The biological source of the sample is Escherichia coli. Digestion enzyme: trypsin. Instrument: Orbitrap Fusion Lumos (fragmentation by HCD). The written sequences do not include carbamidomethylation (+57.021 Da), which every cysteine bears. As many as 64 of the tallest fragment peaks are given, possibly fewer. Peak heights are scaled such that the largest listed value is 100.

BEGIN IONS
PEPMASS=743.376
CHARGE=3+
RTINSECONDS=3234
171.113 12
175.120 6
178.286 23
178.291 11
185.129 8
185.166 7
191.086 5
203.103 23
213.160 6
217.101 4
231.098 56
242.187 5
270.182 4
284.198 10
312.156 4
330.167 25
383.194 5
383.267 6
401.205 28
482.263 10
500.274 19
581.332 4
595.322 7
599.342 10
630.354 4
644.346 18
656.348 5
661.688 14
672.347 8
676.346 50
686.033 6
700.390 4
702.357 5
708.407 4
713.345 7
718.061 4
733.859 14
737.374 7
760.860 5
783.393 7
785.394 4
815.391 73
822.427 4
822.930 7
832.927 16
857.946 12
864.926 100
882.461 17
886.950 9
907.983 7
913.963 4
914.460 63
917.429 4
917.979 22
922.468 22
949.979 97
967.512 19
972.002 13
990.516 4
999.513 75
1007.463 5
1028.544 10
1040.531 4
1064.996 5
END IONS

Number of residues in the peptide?
Number of residues: 19.

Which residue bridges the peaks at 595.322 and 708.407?
Gap of 113.085 observed, consistent with residue mass 113.084 for leucine or isoleucine (L/I).

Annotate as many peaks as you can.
{"175.12": "y1", "595.32": "y5", "708.41": "y6", "676.35": "y11^2", "733.86": "y12^2", "815.39": "y13^2", "864.93": "y14^2", "914.46": "y15^2", "949.98": "y16^2", "999.51": "y17^2", "231.10": "b2", "330.17": "b3", "401.21": "b4", "500.27": "b5", "599.34": "b6", "760.86": "b13^2", "644.35": "y11-CH4SO^2", "783.39": "y13-CH4SO^2", "832.93": "y14-CH4SO^2", "882.46": "y15-CH4SO^2", "917.98": "y16-CH4SO^2", "967.51": "y17-CH4SO^2", "990.52": "y17-H2O^2", "312.16": "b3-H2O", "383.19": "b4-H2O", "482.26": "b5-H2O", "581.33": "b6-H2O", "203.10": "a2", "737.37": "p-H2O^3", "171.11": "int VA", "270.18": "int VAV"}

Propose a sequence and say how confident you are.
TEVAVVYDPM[Oxidation]RNELFTATR
P(correct): 99%